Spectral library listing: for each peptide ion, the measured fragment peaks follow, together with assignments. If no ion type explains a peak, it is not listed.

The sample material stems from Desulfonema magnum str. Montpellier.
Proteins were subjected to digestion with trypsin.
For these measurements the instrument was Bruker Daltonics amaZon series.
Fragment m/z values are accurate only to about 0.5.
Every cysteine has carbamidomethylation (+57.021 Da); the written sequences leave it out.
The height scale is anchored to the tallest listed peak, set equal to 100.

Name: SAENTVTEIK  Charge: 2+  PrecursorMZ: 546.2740
130.95	9	a_2
288.03	14	b_3
389.38	11	y_3
402.81	9	y_7^2
458.47	10	y_8-H2O^2
467.19	25	y_8^2
490.31	40	y_4
537.28	100	prec-H2O^2
584.21	18	b_6-H2O
589.35	13	y_5
602.24	18	b_6
686.24	10	b_7-NH3
703.15	7	b_7
804.34	10	y_7
928.44	11	b_9-NH3
933.61	17	y_8
945.60	20	b_9
ID confidence: almost certain

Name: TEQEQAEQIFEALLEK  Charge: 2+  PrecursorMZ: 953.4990
470.16	17	b_4-H2O
616.20	33	b_5
816.31	26	b_7
838.67	25	y_14^2
849.52	39	y_7
1057.66	100	b_9
1090.78	87	y_9
1204.75	16	b_10
1219.57	17	y_10
1517.69	21	b_13
ID confidence: almost certain